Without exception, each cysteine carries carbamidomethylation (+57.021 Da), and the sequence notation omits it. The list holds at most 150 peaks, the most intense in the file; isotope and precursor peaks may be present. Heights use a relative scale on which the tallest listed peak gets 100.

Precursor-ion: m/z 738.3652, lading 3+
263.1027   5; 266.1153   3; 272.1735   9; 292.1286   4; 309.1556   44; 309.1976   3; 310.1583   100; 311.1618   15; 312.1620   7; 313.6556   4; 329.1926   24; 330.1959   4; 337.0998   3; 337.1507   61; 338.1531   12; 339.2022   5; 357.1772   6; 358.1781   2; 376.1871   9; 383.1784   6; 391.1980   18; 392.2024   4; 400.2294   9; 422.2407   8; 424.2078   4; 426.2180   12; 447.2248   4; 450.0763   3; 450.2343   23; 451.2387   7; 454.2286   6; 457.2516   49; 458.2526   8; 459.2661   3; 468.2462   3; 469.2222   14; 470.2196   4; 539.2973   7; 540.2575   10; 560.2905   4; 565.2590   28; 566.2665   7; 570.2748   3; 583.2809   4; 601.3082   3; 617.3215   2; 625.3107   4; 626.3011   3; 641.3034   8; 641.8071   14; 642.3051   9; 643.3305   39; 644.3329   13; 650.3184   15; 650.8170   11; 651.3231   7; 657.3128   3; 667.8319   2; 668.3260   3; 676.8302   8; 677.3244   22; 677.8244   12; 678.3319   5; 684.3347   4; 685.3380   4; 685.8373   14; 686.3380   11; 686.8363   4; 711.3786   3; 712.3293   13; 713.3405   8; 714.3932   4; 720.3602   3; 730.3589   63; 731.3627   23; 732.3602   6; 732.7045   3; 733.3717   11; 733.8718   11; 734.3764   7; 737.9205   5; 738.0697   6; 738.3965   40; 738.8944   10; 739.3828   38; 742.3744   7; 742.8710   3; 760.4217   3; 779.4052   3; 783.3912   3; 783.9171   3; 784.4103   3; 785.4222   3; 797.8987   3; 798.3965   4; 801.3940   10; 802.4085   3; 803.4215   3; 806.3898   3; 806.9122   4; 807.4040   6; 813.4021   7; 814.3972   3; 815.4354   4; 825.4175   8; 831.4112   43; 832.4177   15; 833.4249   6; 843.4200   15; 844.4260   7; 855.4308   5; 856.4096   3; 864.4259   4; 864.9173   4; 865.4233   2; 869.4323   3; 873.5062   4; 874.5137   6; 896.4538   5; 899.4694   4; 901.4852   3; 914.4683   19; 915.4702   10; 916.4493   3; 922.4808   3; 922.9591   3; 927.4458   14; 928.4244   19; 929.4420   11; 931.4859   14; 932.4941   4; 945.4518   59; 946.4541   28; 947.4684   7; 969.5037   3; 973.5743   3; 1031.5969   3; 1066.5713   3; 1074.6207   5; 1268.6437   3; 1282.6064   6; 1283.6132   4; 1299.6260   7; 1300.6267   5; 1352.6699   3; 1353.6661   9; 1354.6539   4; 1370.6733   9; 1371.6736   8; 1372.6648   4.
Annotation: 272.1735 -> y2 +PR; 329.1926 -> y3 +G; 400.2294 -> y4 +A; 457.2516 -> y5 +G; 643.3305 -> y6 +W; 730.3589 -> y7 +S; 831.4112 -> y8 +T; 945.4518 -> y9 +N; 1299.6260 -> y10 +K(bio); 650.3184 -> y10++; 1370.6733 -> y11 +A; 685.8373 -> y11++; 468.2462 -> b5; 583.2809 -> b6 +D; 843.4200 -> b8 +FI; 914.4683 -> b9 +A; 1268.6437 -> b10 +K(bio); 742.3744 -> b12++ +NT; 626.3011 -> y6-NH3; 313.6556 -> y6-NH3++; 357.1772 -> y7-NH3++; 813.4021 -> y8-H2O; 927.4458 -> y9-H2O; 928.4244 -> y9-NH3; 1282.6064 -> y10-NH3; 641.3034 -> y10-H2O++; 641.8071 -> y10-NH3++; 1352.6699 -> y11-H2O; 676.8302 -> y11-H2O++; 677.3244 -> y11-NH3++; 733.8718 -> y12-NH3++; 806.9122 -> y13-H2O++; 807.4040 -> y13-NH3++; 864.4259 -> y14-H2O++; 266.1153 -> b3-H2O; 337.1507 -> b4-H2O; 450.2343 -> b5-H2O; 565.2590 -> b6-H2O; 712.3293 -> b7-H2O; 825.4175 -> b8-H2O; 896.4538 -> b9-H2O; 733.3717 -> b12-H2O++; 815.4354 -> a8; 732.7045 -> precursor-NH3+++; 263.1027 -> internal DF; 339.2022 -> internal PGAL; 376.1871 -> internal LDF; 426.2180 -> internal AK(bio); 447.2248 -> internal ALDF; 454.2286 -> internal PGALD; 469.2222 -> internal K(bio)N; 540.2575 -> internal AK(bio)N; 570.2748 -> internal K(bio)NT; 330.1959 -> y3 isotope; 338.1531 -> b4-H2O isotope; 451.2387 -> b5-H2O isotope; 458.2526 -> y5 isotope; 566.2665 -> b6-H2O isotope; 642.3051 -> y10-NH3++ isotope; 644.3329 -> y6 isotope; 650.8170 -> y10++ isotope; 651.3231 -> y10++ 2nd isotope; 677.8244 -> y11-NH3++ isotope; 678.3319 -> y11-NH3++ 2nd isotope; 686.3380 -> y11++ isotope; 686.8363 -> y11++ 2nd isotope; 731.3627 -> y7 isotope; 732.3602 -> y7 2nd isotope; 734.3764 -> y12-NH3++ isotope; 742.8710 -> b12++ isotope; 832.4177 -> y8 isotope; 833.4249 -> y8 2nd isotope; 844.4260 -> b8 isotope; 915.4702 -> b9 isotope; 946.4541 -> y9 isotope; 1283.6132 -> y10-NH3 isotope; 1300.6267 -> y10 isotope; 1371.6736 -> y11 isotope
Suggested sequence: EPGALDFIAK(bio)NTSWGAGPR, very likely
Modifications: biotinylation on K10
Backbone bonds with an ion: 12 of 18
Neutral mass: 2212.074 Da

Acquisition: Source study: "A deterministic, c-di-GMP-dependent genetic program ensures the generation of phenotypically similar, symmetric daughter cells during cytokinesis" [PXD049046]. Sample: Myxococcus xanthus. Proteins were proteolysed with trypsin. Fragment spectra were generated by HCD and measured on Orbitrap Exploris 480.